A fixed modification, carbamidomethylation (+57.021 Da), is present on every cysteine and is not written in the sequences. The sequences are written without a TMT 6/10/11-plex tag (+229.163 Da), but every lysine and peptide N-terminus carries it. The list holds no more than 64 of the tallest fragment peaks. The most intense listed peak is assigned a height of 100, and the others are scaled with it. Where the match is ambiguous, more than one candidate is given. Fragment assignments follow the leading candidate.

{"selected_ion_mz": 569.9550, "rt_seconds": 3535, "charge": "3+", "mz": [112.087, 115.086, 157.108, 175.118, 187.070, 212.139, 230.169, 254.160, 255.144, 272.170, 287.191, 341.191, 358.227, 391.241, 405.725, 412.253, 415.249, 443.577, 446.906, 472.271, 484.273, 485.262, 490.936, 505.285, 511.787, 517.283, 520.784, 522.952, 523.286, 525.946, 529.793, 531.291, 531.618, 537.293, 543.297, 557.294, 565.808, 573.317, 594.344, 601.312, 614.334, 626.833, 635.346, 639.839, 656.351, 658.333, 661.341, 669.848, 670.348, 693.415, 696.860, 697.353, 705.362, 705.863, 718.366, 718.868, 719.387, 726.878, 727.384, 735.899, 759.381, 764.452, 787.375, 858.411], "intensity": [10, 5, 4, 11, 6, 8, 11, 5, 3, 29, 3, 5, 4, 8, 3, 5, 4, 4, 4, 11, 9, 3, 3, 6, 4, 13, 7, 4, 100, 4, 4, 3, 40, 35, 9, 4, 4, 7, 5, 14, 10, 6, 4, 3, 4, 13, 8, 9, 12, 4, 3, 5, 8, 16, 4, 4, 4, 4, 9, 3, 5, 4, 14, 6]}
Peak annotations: 175.118 y1 +R, 272.170 y2 +P, 287.191 b1 +G, 358.227 b2 +A, 415.249 b3 +G, 472.271 b4 +G, 601.312 b5 +E, 658.333 b6 +G, 787.375 b7 +E, 858.411 b8 +A, 557.294 b10++ +VR, 635.346 b11++ +R, 157.108 y1-H2O, 254.160 y2-H2O, 255.144 y2-NH3, 341.191 y3-H3PO4, 412.253 y7-H3PO4++, 505.285 y9-H3PO4++, 626.833 b11-NH3++, 669.848 b12-H3PO4++, 573.317 a5, 759.381 a7, 537.293 precursor-H3PO4+++, 112.087 imm(R-NH3), 230.169 cleaved tag, 670.348 b12-H3PO4++ M+1
Proposed peptide: GAGGEGEAVRRS[Phospho]PR
Assignment confidence: 99%
Monoisotopic mass: 1706.8416 Da; Matched intensity: 41%; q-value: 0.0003; Species: Chlamydomonas reinhardtii; Measured neutral mass: 1706.843 Da; Residues whose order the peaks leave open: V9-R10

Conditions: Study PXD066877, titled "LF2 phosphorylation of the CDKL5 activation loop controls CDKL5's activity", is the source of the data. Species of origin: Chlamydomonas reinhardtii. The sample: method: TMT 6-plex, Q Exactive Plus. Protein cleavage by trypsin. Dissociation method: HCD.